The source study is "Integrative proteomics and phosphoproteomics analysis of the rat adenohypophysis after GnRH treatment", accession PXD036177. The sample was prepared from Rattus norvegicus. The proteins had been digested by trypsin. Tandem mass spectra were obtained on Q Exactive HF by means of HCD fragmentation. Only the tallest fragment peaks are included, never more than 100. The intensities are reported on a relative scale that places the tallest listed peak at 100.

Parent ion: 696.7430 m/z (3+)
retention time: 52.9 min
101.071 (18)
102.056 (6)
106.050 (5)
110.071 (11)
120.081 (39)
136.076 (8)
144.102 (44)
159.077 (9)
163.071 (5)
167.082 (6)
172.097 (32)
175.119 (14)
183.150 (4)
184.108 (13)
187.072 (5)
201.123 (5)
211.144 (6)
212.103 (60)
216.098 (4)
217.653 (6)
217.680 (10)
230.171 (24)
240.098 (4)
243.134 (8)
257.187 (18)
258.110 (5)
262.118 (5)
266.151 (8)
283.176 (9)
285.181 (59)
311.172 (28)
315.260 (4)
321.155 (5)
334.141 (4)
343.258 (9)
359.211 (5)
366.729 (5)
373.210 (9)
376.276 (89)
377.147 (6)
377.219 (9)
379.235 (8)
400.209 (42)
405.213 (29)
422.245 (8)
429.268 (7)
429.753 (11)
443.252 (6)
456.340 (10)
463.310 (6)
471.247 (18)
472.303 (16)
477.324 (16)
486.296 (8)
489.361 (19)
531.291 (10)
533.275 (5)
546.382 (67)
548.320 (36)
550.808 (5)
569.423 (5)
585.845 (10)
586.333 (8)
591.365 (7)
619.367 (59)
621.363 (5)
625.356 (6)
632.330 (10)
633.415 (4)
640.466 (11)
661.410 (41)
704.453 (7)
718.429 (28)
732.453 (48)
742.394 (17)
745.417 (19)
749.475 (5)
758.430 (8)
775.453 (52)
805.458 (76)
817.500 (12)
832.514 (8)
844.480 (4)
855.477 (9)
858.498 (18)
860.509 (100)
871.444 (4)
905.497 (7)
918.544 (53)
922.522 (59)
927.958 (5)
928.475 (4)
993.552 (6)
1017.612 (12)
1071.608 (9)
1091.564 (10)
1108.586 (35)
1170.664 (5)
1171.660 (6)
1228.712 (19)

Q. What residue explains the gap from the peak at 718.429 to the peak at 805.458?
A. The gap amounts to 87.029; the matching residue is serine (S) at residue mass 87.032.

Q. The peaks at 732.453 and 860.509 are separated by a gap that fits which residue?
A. gap=128.056; residue=glutamine (Q); residue mass=128.059

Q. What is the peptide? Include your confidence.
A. [+229.1629]-LEFIQPNVISGIPIYR
Conf.: very strong

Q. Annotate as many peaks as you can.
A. 175.119 [y1]; 548.320 [y4]; 661.410 [y5]; 718.429 [y6]; 805.458 [y7]; 918.544 [y8]; 1017.612 [y9]; 1228.712 [y11]; 343.258 [b1]; 472.303 [b2]; 619.367 [b3]; 732.453 [b4]; 860.509 [b5]; 1071.608 [b7]; 1170.664 [b8]; 321.155 [y2-NH3]; 531.291 [y4-NH3]; 266.151 [y4-NH3^2]; 315.260 [a1]; 591.365 [a3]; 704.453 [a4]; 832.514 [a5]; 311.172 [internal PNV]; 101.071 [immonium Q]; 102.056 [immonium E]; 120.081 [immonium F]; 136.076 [immonium Y]; 230.171 [whole tag]
Probably co-isolated: [+229.1629]-TPM[+15.9949]GLLLEALGQEQEAGS/3 at m/z 697.03, with 106.050 [y1]; 163.071 [y2]; 632.330 [b4]; 745.417 [b5]; 858.498 [b6]; 1171.660 [b9]